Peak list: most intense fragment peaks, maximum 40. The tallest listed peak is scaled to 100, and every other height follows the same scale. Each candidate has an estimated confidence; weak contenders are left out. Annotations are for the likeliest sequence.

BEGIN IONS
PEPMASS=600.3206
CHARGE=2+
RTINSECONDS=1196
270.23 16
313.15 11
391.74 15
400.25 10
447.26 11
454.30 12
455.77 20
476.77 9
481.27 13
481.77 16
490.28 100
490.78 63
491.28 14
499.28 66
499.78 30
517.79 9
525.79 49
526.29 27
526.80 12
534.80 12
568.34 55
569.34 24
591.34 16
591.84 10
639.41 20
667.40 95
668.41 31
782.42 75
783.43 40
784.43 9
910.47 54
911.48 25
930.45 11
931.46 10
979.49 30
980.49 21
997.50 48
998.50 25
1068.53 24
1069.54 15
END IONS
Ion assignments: b2 270.23 | b7^2 391.74 | y4-H2O 400.25 | b4 454.30 | b8^2 455.77 | b9^2 499.28 | b10^2 534.80 | b5 568.34 | b5 13C 569.34 | parent-H2O^2 591.34 | a6 639.41 | b6 667.40 | b6 13C 668.41 | b7 782.42 | b7 13C 783.43 | b8 910.47 | b8 13C 911.48 | y9 930.45 | b9-H2O 979.49 | b9 997.50 | b9 13C 998.50 | b10 1068.53 | b10 13C 1069.54
ID: RLPSNVDQSAL
Reliability: 0.99
Alternatives: nothing close
Calculated monoisotopic mass: 1198.6306 Da | Explained intensity: 64% | Bond coverage: 8 of 10 | Species: Homo sapiens | Residues the ladder does not order: R1-L2, P3-S4

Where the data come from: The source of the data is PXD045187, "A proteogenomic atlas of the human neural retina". Taxonomy: Homo sapiens. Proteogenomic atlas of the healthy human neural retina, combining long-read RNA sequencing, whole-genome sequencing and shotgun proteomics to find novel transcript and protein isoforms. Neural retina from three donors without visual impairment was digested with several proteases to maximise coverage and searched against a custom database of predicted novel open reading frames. Conditions of this sample: material: neural retina; clinical group: healthy (no visual impairment). Proteins were cut into peptides with chymotrypsin. The measurements were made on timsTOF Pro 2. Fragments were measured at unit resolution, so match them within 0.5 m/z.